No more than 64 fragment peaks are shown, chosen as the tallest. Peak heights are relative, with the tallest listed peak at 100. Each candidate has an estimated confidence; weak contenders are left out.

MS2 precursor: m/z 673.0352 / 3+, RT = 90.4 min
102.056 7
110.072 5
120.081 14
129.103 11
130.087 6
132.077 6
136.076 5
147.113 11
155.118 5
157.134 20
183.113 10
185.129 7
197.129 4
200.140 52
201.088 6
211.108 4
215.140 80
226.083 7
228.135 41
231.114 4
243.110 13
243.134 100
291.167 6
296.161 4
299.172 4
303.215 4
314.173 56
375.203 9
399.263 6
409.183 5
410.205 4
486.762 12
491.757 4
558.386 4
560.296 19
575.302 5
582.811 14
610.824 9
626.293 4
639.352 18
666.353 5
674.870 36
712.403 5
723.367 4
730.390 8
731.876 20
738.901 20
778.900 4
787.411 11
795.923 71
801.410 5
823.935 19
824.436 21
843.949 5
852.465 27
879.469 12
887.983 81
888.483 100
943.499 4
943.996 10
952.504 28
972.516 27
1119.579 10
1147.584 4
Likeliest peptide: IEAINQAIANEYEVRRK [0.99]
Chemical formula: C87H145N27O28; Calculated monoisotopic mass: 2016.0752 Da; Intensity explained: 78%; Bonds covered: 11 of 16; Source protein: Protein FAM98A (FAM98A, Q8NCA5); Location: 204-220; Precursor neutral mass: 2016.084 Da
Identified fragments:
147.113 → y1
303.215 → y2
558.386 → y4
582.811 → y9++
639.352 → y10++
674.870 → y11++
738.901 → y12++
795.923 → y13++
852.465 → y14++
887.983 → y15++
952.504 → y16++
243.134 → b2
314.173 → b3
129.103 → y1-H2O
130.087 → y1-NH3
1147.584 → y9-NH3
666.353 → y11-NH3++
730.390 → y12-NH3++
787.411 → y13-NH3++
843.949 → y14-NH3++
879.469 → y15-NH3++
943.499 → y16-H2O++
943.996 → y16-NH3++
296.161 → b3-H2O
723.367 → b7-NH3
215.140 → a2
157.134 → int. AI-CO
185.129 → int. AI
200.140 → int. IN-CO
201.088 → int. EA
228.135 → int. IN
243.110 → int. NQ
299.172 → int. AIN
102.056 → imm(E)
136.076 → imm(Y)
888.483 → y15++ 13C

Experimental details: Derived from Homo sapiens. Sample details: method: Q Exactive, LC-MS/MS. Digested with trypsin. For these spectra the fragmentation method was HCD.